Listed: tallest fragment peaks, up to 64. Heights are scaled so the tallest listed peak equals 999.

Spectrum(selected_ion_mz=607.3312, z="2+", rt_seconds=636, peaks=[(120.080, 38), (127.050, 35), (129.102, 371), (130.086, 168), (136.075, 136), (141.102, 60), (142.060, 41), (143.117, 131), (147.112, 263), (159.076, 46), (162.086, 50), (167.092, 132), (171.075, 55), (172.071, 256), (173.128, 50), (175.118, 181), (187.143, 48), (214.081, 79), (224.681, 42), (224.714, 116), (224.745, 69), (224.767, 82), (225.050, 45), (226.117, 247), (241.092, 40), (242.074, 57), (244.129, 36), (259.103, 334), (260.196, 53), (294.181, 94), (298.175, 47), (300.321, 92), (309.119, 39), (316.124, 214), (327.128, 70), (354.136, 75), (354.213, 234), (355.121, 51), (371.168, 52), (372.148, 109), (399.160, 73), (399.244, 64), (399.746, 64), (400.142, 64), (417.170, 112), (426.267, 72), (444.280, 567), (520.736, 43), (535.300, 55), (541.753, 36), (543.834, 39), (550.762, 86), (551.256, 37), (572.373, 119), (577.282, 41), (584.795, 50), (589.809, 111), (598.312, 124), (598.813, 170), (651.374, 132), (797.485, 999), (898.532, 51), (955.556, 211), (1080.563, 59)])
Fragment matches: {"y1": 147.112, "y2": 260.196, "y4": 444.280, "y5": 572.373, "y7": 797.485, "y7++": 399.244, "y8": 898.532, "y9": 955.556, "y10++": 535.300, "b2": 259.103, "b3": 316.124, "b4": 417.170, "y1-H2O": 129.102, "y1-NH3": 130.086, "y4-H2O": 426.267, "b2-H2O": 241.092, "b2-NH3": 242.074, "b4-H2O": 399.160, "b4-NH3": 400.142, "parent-NH3++": 598.813, "int GT": 159.076, "int NG": 172.071, "int PQ": 226.117, "int PSL": 298.175, "int PQK": 354.213, "y7++ iso1": 399.746}
Call: [+57.0215]-SNGTPQKPSLK
Probability correct: 85%
Modified residues: carbamidomethylation on the N-terminus
Formula: C51H88N16O18
Mass error: +1.3 ppm
Matched intensity: 64%
Cleavages seen: 8 of 10
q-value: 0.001
Species: Arabidopsis thaliana
Observed mass: 1212.648 Da
Residues the ladder does not order: P5-Q6, P8-S9

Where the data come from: The sample under study is from Arabidopsis thaliana. The sample: material: anthers; time: flower stage 12-15; extract: immunoprecipitate. The digesting enzyme was trypsin. The fragmentation method was HCD, and the measurements were made on LTQ.